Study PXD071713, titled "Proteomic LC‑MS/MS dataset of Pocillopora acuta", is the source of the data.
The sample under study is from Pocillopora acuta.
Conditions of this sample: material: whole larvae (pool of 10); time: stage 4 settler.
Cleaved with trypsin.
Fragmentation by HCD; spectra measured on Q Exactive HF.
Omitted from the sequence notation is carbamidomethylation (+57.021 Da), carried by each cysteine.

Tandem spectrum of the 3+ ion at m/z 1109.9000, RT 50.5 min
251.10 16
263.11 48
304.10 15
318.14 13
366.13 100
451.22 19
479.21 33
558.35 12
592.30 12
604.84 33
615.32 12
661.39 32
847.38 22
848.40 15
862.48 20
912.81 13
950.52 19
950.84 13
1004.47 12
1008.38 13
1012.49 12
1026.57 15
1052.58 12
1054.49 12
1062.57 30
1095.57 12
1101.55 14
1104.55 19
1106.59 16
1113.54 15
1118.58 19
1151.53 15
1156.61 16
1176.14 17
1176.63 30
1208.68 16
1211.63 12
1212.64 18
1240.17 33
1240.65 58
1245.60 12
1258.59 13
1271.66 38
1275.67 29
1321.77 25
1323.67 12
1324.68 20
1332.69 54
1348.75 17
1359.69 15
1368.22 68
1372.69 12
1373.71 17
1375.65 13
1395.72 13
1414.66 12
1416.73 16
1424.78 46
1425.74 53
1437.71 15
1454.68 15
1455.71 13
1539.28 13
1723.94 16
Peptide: SYDILANAGAHYVIDSISDLPPVIEDINRR at M+1
Confidence: 90%
Molecular formula: C147H232N40O48
Monoisotopic mass: 3325.6943 Da
Matched intensity: 47%
Precursor neutral mass: 3326.678 Da (M+1 peak)
Order taken from the database: S1-Y2, Y12-V13, I14-D15, S16-D19, P21-D26, I27-R30
Assignments:
m/z 251.10: b2
m/z 366.13: b3
m/z 451.22: a4
m/z 479.21: b4
m/z 558.35: y4
m/z 592.30: b5
m/z 604.84: y10^2
m/z 661.39: y11^2
m/z 862.48: y15^2
m/z 1113.54: b11
m/z 1176.14: y20^2
m/z 1208.68: y10
m/z 1211.63: y21^2
m/z 1240.17: y22^2
m/z 1258.59: b12-H2O
m/z 1275.67: y23^2
m/z 1321.77: y11
m/z 1323.67: y24-H2O^2
m/z 1332.69: y24^2
m/z 1359.69: y25-NH3^2
m/z 1368.22: y25^2
m/z 1375.65: b13
m/z 1424.78: y26^2
m/z 1723.94: y15